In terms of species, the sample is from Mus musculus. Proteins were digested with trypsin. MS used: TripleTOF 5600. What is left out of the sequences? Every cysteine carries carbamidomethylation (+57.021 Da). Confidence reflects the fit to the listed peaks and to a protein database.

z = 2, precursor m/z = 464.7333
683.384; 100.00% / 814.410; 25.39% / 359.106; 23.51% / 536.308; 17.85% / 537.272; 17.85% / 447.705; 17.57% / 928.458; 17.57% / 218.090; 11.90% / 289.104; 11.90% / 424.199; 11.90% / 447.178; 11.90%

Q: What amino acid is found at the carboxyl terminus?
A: K, lysine.

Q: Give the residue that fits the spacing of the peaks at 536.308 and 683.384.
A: The spacing comes out at 147.076. That corresponds to phenylalanine (F), residue mass 147.068.

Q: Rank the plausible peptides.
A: NMFEFLK (prob. 0.99)

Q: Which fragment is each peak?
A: 536.308 -> y4, 683.384 -> y5, 814.410 -> y6, 928.458 -> precursor, 537.272 -> int. FEFL

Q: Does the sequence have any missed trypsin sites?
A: No site was missed.

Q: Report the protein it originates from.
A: 7-alpha-hydroxycholest-4-en-3-one 12-alpha-hydroxylase (Cyp8b1, O88962), residues 51 to 57.